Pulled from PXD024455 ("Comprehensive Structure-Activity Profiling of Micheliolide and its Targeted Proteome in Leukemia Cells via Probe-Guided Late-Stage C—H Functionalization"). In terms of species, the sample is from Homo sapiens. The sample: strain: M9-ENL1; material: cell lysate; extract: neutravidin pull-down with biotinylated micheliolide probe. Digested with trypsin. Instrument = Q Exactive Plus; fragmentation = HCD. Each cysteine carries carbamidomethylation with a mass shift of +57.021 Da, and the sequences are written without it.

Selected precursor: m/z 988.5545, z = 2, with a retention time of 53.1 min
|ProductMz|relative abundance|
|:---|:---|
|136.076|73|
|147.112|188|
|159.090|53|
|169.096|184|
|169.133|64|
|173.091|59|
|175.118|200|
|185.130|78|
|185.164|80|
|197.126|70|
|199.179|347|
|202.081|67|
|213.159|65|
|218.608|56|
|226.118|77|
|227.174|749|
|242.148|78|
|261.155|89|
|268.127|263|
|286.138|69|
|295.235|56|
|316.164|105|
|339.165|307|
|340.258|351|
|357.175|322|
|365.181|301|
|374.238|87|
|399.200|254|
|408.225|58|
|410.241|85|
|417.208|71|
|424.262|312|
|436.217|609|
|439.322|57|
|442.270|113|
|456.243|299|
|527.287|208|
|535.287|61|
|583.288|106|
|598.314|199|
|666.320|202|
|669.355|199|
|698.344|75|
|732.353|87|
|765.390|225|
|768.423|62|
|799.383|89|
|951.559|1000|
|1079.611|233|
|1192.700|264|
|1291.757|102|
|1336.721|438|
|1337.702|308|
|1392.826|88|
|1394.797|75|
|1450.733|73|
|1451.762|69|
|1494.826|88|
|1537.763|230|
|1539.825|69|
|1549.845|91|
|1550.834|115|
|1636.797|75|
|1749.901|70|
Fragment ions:
951.559  b9
227.174  b2
436.217  y3
1336.721  y11
340.258  b3
199.179  a2
365.181  y2
1537.763  y13
147.112  y1
799.383  y6
185.164  int IV-CO
698.344  y5
1450.733  y12
136.076  Imm-Y
1749.901  y15
197.126  int PV
202.081  int SN
213.159  int IV
169.133  int PV-CO
535.287  y4
439.322  b4
159.090  Imm-W
ID: LLIVSNPVDILTYVAW[Dioxidation]K
ID confidence: fairly high
Close rivals: n/a
Mods: dioxidation on W16 | Calculated monoisotopic mass: 1975.1030 Da | Mass error: -4.3 ppm | Stretches of unproven order: P7-D9